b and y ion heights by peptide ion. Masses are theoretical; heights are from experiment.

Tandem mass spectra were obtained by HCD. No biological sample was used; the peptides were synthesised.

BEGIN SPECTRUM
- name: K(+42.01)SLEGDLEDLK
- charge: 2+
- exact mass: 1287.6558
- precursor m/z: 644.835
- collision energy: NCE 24
ProductMz    abundance    assignment
======================================
147.113      13           y1
258.145      82           b2
260.197      31           y2
371.229      42           b3
375.224      15           y3
500.271      42           b4
504.266      11           y4
516.266      4            y9^2
557.293      3            b5
617.350      18           y5
672.320      10           b6
732.377      11           y6
785.404      5            b7
789.399      88           y7
914.447      5            b8
918.441      70           y8
1029.474     20           b9
1031.526     100          y9
1118.558     45           y10
1142.558     6            b10
END SPECTRUM

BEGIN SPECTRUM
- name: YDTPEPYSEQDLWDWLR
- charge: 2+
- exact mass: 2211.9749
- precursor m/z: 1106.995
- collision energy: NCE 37
ProductMz    abundance    assignment
======================================
175.119      36           y1
279.098      52           b2
288.203      12           y2
380.145      14           b3
474.282      100          y3
477.198      11           b4
589.309      28           y4
606.241      2            b5
775.389      29           y5
804.378      13           y12^2
888.473      63           y6
1003.500     28           y7
1131.558     29           y8
1260.601     20           y9
1347.633     63           y10
1510.696     21           y11
1607.749     75           y12
1736.792     3            y13
1833.844     10           y14
END SPECTRUM

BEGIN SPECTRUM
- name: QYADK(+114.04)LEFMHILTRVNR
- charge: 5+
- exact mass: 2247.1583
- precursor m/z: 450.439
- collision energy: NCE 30
ProductMz    abundance    assignment
======================================
175.119      7            y1
292.129      2            b2
323.193      7            y5^2
336.874      35           y8^3
363.166      2            b3
379.735      43           y6^2
380.554      14           y9^3
388.230      3            y3
429.577      35           y10^3
436.277      65           y7^2
472.591      25           y11^3
478.193      4            b4
504.807      100          y8^2
510.285      34           y12^3
570.327      66           y9^2
590.998      3            y13^3
643.861      83           y10^2
708.382      55           y11^2
764.924      26           y12^2
END SPECTRUM

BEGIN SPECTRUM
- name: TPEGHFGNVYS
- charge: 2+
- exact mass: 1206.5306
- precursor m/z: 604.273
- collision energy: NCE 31
ProductMz    abundance    assignment
======================================
106.050      9            y1
199.108      9            b2
269.113      56           y2
328.150      3            b3
363.664      2            b7^2
420.685      66           b8^2
470.220      40           b9^2
522.231      9            b5
551.751      3            b10^2
553.749      3            y10^2
669.299      8            b6
726.321      5            b7
840.363      63           b8
939.432      100          b9
1009.437     4            y9
1102.495     3            b10
1106.490     2            y10
END SPECTRUM

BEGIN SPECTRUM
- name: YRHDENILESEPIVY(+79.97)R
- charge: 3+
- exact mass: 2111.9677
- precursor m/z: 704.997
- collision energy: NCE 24
ProductMz    abundance    assignment
======================================
175.119      2            y1
364.181      35           y5^2
408.175      11           b6^2
418.149      3            y2
464.717      35           b7^2
517.217      6            y3
521.259      25           b8^2
585.781      43           b9^2
593.281      5            y9^2
629.297      18           b10^2
630.301      7            y4
693.818      54           b11^2
727.354      100          y5
815.343      7            b6
856.396      3            y6
928.427      14           b7
943.428      21           y7
1041.511     6            b8
1072.471     13           y8
1170.554     7            b9
1185.555     5            y9
1386.628     11           b11
END SPECTRUM

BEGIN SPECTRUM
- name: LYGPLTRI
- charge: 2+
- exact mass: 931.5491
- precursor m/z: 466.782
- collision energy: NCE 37
ProductMz    abundance    assignment
======================================
132.102      2            y1
277.155      7            b2
288.203      3            y2
300.197      12           y5^2
334.176      1            b3
389.251      16           y3
502.335      19           y4
599.388      20           y5
656.409      100          y6
801.462      1            b7
819.472      29           y7
END SPECTRUM

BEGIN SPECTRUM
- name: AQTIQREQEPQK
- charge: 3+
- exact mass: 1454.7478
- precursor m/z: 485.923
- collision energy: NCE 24
ProductMz    abundance    assignment
======================================
200.103      15           b2
301.151      2            b3
372.224      3            y3
457.738      2            y7^2
521.767      6            y8^2
578.309      12           y9^2
628.833      100          y10^2
629.325      66           y5
692.863      3            y11^2
END SPECTRUM

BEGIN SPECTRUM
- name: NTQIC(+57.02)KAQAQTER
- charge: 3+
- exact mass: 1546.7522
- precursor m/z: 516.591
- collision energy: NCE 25
ProductMz    abundance    assignment
======================================
175.119      3            y1
216.098      27           b2
267.138      1            y4^2
302.656      2            y5^2
304.162      1            y2
344.156      10           b3
366.685      1            y6^2
402.204      2            y7^2
405.209      8            y3
408.705      1            b7^2
457.241      5            b4
466.251      11           y8^2
472.735      3            b8^2
508.253      2            b9^2
533.268      12           y4
546.267      71           y9^2
602.809      100          y10^2
604.305      22           y5
617.271      1            b5
666.838      92           y11^2
717.362      6            y12^2
732.363      8            y6
803.401      6            y7
816.403      2            b7
931.496      3            y8
1091.526     2            y9
END SPECTRUM

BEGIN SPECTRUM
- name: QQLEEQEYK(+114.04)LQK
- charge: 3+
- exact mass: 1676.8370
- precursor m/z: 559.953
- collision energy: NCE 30
ProductMz    abundance    assignment
======================================
147.113      75           y1
257.124      22           b2
275.171      41           y2
315.700      7            y4^2
370.208      16           b3
388.255      80           y3
397.232      37           y5^2
499.251      20           b4
525.783      7            y7^2
628.294      37           b5
630.393      97           y4
654.825      11           y9^2
702.344      7            b10^2
711.367      19           y10^2
756.352      15           b6
793.457      100          y5
922.499      60           y6
1050.558     7            y7
1179.600     7            y8
END SPECTRUM

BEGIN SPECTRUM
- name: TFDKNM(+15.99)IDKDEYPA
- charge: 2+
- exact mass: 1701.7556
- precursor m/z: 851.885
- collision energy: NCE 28
ProductMz    abundance    assignment
======================================
187.108      100          y2
249.123      4            b2
350.171      11           y3
364.150      3            b3
606.288      4            b5
612.782      4            b10^2
670.314      4            y11^2
677.303      10           b11^2
727.827      4            y12^2
753.324      5            b6
758.835      23           b12^2
807.361      6            b13^2
837.362      3            y7
866.408      5            b7
981.435      7            b8
1109.530     3            b9
1224.557     5            b10
1353.599     6            b11
1516.662     29           b12
END SPECTRUM

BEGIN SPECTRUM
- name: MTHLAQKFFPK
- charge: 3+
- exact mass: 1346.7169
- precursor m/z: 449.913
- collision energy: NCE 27
ProductMz    abundance    assignment
======================================
147.113      12           y1
233.095      16           b2
244.166      55           y2
269.655      4            y4^2
333.702      6            y5^2
370.154      15           b3
391.234      19           y3
397.732      3            y6^2
405.718      2            b7^2
433.250      10           y7^2
479.252      8            b8^2
483.238      8            b4
489.792      19           y8^2
538.302      28           y4
552.787      9            b9^2
554.276      14           b5
558.322      100          y9^2
601.313      4            b10^2
608.846      98           y10^2
666.397      13           y5
682.334      8            b6
794.456      5            y6
810.429      2            b7
865.493      21           y7
957.497      1            b8
978.577      16           y8
1104.566     2            b9
END SPECTRUM

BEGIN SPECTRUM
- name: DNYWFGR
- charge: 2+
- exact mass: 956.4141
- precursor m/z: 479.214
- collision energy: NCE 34
ProductMz    abundance    assignment
======================================
175.119      38           y1
230.077      62           b2
232.140      25           y2
364.679      1            y5^2
379.209      100          y3
393.140      7            b3
565.288      72           y4
728.352      28           y5
END SPECTRUM

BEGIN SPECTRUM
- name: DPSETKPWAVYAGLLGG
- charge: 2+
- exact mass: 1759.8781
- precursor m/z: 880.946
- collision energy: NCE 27
ProductMz    abundance    assignment
======================================
213.087      1            b2
246.145      14           y3
300.119      2            b3
359.229      2            y4
416.250      3            y5
429.162      4            b4
487.287      3            y6
506.740      1            b9^2
530.209      8            b5
556.275      8            b10^2
637.806      18           b11^2
650.351      6            y7
658.304      6            b6
673.325      21           b12^2
701.836      100          b13^2
758.378      25           b14^2
814.920      8            b15^2
843.430      3            b16^2
941.436      2            b8
1012.473     7            b9
1103.588     2            y11
1111.542     24           b10
1231.683     1            y12
1274.605     8            b11
1345.642     8            b12
1402.664     26           b13
1515.748     13           b14
END SPECTRUM

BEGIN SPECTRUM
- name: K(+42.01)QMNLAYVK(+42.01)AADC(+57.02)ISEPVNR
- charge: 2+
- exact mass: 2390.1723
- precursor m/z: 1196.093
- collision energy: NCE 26
ProductMz    abundance    assignment
======================================
175.119      7            y1
299.171      41           b2
430.212      10           b3
485.283      100          y4
544.255      10           b4
614.326      9            y5
657.339      29           b5
701.358      33           y6
728.376      17           b6
814.442      6            y7
891.439      6            b7
974.472      21           y8
990.508      17           b8
1089.499     22           y9
1160.536     41           y10
1231.574     35           y11
1401.679     42           y12
1500.748     20           y13
1663.811     18           y14
1734.848     7            y15
END SPECTRUM